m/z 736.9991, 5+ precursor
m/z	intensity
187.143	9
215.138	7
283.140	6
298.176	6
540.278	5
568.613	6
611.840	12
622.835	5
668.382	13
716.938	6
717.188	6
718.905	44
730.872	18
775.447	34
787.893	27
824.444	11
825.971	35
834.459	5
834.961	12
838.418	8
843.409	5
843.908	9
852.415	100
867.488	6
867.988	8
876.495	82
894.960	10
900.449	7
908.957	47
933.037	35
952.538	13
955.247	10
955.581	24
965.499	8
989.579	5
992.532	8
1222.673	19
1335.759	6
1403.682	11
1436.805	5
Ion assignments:
- 824.444: y6
- 952.538: y7
- 1222.673: y10
- 611.840: y10(2+)
- 1335.759: y11
- 668.382: y11(2+)
- 1436.805: y12
- 718.905: y12(2+)
- 775.447: y13(2+)
- 825.971: y14(2+)
- 876.495: y15(2+)
- 933.037: y16(2+)
- 989.579: y17(2+)
- 622.835: b11(2+)
- 730.872: b13(2+)
- 787.893: b14(2+)
- 852.415: b15(2+)
- 568.613: b15(3+)
- 908.957: b16(2+)
- 965.499: b17(2+)
- 867.488: y15-H2O(2+)
- 867.988: y15-NH3(2+)
- 283.140: b3-H2O
- 843.409: b15-H2O(2+)
- 843.908: b15-NH3(2+)
- 900.449: b16-NH3(2+)
- 187.143: TI-CO internal
- 215.138: TI internal
Proposed peptide: GDKPTTIVREFTDNELITTLTIGNVKC[Carbamidomethyl]VRVYK - very likely
Molecular formula: C162H270N44O51S
Monoisotopic mass: 3679.9607 Da
Intensity explained: 84%
Bonds covered: 13 of 31
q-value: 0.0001
Protein: Fatty acid-binding protein, muscle (fabp, Q9VGM2)
Protein's organism: Drosophila melanogaster
Precursor neutral mass: 3679.959 Da
Residues the ladder does not order: G1-F11, T12-D13, G23-V25, C27-K32

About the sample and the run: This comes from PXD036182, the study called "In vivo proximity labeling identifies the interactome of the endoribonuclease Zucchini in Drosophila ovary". Organism of origin: Drosophila melanogaster. TurboID proximity labeling in Drosophila ovaries was used to map the proximal proteome of the piRNA biogenesis endoribonuclease Zucchini (Zuc). Biotinylated peptides from ovaries expressing Zuc-TurboID were compared with a control TurboID construct, here a nuclear export signal (NES) TurboID. Ovaries lysed in SDS, acetone precipitated, urea denatured, reduced, alkylated, trypsin digested; biotinylated peptides enriched on streptavidin beads and eluted with acetonitrile/TFA; label-free LC-MS/MS on Orbitrap Eclipse. Sample conditions: material: ovary; genotype: transgenic Zucchini-TurboID; treatment: bait: Zucchini-TurboID; extract: streptavidin-enriched biotinylated peptides. Protein digestion was performed with trypsin. Fragment spectra were generated by HCD and measured on Orbitrap Eclipse.